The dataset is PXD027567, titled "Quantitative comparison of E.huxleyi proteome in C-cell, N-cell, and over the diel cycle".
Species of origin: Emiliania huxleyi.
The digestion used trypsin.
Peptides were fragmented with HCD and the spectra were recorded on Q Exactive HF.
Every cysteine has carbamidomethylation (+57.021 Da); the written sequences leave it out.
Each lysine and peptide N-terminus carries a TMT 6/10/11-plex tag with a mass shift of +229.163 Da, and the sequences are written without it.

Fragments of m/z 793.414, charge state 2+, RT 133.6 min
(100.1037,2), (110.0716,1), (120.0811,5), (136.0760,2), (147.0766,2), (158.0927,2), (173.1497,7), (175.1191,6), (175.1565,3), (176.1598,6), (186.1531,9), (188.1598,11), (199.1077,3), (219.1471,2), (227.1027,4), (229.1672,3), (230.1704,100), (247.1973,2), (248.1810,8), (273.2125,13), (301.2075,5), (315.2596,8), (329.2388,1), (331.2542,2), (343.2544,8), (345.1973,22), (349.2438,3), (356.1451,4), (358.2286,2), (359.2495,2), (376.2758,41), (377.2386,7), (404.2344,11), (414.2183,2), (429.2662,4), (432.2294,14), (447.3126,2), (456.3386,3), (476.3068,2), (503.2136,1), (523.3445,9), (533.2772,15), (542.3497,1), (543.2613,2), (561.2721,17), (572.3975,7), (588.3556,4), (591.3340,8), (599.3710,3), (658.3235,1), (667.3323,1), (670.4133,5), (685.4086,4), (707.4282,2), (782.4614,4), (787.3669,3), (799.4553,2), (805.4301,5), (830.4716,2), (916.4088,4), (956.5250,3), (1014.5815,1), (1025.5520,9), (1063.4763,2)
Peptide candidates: {"DSEPEEFFK": "99%"}
Modifications: only the fixed ones | Monoisotopic mass: 1584.8077 Da | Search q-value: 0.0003
Peak identities:
ion	m/z
y1	376.28
y2	523.34
y3	670.41
y4	799.46
y6	1025.55
b1	345.20
b2	432.23
b3	561.27
b4	658.32
b5	787.37
b6	916.41
b7	1063.48
y1-NH3	359.25
b2-H2O	414.22
b3-H2O	543.26
a2	404.23
a3	533.28
EPE internal	356.15
PEEF internal	503.21
imm. F	120.08
whole tag	230.17